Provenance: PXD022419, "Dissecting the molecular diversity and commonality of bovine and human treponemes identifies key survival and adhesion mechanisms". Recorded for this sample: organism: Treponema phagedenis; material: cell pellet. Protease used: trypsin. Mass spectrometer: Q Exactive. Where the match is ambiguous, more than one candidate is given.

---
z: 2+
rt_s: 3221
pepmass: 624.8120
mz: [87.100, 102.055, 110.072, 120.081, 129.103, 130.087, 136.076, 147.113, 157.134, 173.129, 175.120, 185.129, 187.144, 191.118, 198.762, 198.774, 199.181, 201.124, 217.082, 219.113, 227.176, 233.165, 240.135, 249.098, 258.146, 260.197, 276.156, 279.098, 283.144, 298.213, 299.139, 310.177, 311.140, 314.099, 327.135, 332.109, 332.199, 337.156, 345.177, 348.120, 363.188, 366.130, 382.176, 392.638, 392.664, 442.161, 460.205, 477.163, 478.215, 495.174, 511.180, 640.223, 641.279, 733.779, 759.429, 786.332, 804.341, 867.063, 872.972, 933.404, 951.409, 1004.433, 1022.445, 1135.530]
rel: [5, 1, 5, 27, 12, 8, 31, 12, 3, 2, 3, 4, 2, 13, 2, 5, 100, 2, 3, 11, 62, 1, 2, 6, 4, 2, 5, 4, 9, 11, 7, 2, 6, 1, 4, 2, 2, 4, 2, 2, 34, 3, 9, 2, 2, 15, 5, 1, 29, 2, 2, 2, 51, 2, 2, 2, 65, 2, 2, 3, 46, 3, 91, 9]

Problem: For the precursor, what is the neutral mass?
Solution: Take the m/z, subtract 1.00728, multiply what remains by 2, and you get 1247.609 Da.

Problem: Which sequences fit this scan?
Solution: LLAFYYDSEK
Confidence: secure, 99%
Alternatives: nothing close

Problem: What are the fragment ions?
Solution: 102.06 (imm. E), 120.08 (imm. F), 129.10 (y1-H2O+), 130.09 (y1-NH3+), 136.08 (imm. Y), 147.11 (y1+), 157.13 (internal LA-CO), 185.13 (internal LA), 191.12 (internal AF-CO), 199.18 (a2+), 217.08 (internal SE), 219.11 (internal AF), 227.18 (b2+), 258.15 (y2-H2O+), 276.16 (y2+), 279.10 (internal YD), 283.14 (internal FY-CO), 298.21 (b3+), 299.14 (internal YY-CO), 311.14 (internal FY), 314.10 (internal DSE-H2O), 327.14 (internal YY), 332.11 (internal DSE), 332.20 (internal LAF), 345.18 (y3-H2O+), 348.12 (internal YDS-H2O), 363.19 (y3+), 366.13 (internal YDS), 382.18 (internal AFY), 442.16 (internal YYD), 460.21 (y4-H2O+), 478.22 (y4+), 495.17 (internal YDSE), 641.28 (y5+), 786.33 (y6-H2O+), 804.34 (y6+), 933.40 (y7-H2O+), 951.41 (y7+), 1004.43 (y8-H2O+), 1022.45 (y8+), 1135.53 (y9+)